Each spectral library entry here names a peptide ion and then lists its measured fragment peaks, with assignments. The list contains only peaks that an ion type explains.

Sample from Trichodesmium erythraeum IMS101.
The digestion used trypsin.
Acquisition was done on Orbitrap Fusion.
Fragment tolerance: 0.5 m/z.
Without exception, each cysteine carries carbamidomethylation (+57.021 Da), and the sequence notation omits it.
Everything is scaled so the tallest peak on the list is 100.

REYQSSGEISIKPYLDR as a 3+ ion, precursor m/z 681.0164
129.04=31% [a1]
136.06=12% [Y immonium]
175.14=16% [y1]
403.20=12% [y3]
566.29=17% [y4]
577.31=9% [b4]
626.08=10% [b11²⁺]
663.33=100% [y5]
675.30=21% [prec-H2O³⁺]
738.46=14% [b13²⁺]
751.32=11% [b6]
790.30=8% [b7-H2O]
791.47=55% [y6]
792.43=19% [y6 M+1]
808.36=18% [b7]
809.36=8% [b7 M+1]
904.44=22% [y7]
920.45=7% [b8-NH3]
937.33=41% [b8]
991.51=24% [y8]
992.52=18% [y8 M+1]
1050.50=9% [b9]
1137.53=27% [b10]
1138.41=18% [b10 M+1]
1250.54=8% [b11]
Confidence: 99%